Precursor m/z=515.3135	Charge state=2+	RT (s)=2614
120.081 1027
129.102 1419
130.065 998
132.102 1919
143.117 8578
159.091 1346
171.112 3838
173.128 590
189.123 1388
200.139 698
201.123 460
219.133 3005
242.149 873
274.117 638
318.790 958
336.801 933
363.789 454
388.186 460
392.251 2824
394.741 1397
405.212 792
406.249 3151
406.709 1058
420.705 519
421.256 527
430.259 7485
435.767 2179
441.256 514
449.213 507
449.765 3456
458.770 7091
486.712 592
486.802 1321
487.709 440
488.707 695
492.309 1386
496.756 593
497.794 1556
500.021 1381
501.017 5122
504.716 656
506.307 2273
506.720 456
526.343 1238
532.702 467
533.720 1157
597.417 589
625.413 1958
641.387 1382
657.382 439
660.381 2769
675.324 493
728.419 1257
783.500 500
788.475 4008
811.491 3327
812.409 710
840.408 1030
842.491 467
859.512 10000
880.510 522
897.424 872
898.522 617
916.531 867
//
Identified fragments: 859.51 [y7]; 143.12 [a2]; 430.26 [y7++]; 788.48 [y6]; 171.11 [b2]; 449.77 [b8++]; 811.49 [b7]; 406.25 [b7++]; 219.13 [y2]; 660.38 [y5]; 506.31 [parent-H2O++]; 625.41 [b6]; 132.10 [y1]; 394.74 [y6++]; 159.09 [imm. W]; 486.80 [y8++]; 526.34 [b5]; 242.15 [b3]; 405.21 [y3]; 200.14 [int(AK)]; 274.12 [int(WS)]; 898.52 [b8]; 597.42 [a6]; 421.26 [y7-H2O++]; 880.51 [b8-H2O]; 441.26 [b8-NH3++]; 783.50 [a7]; 842.49 [y7-NH3]; 201.12 [y2-H2O]
Call: GLAKRVWSL
Confidence: almost certain
Formula: C48H80N14O11
Calculated mass: 1028.6131 Da
Matched intensity: 61%
Backbone bonds with an ion: 8 of 8
From protein: Protein PAXX (PAXX, Q9BUH6)
Protein positions: 127-135
Protein's organism: Homo sapiens
Observed mass: 1028.612 Da

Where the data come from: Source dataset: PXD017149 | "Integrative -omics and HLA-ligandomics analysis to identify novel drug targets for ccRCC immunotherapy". Species of origin: Homo sapiens. Recorded for this sample: material: tumor tissue; clinical group: clear cell renal cell carcinoma; extract: HLA class I peptides (W6/32 immunoprecipitation). Take into account that no protease digestion was applied to these peptides. Recorded with HCD fragmentation (instrument: LTQ Orbitrap).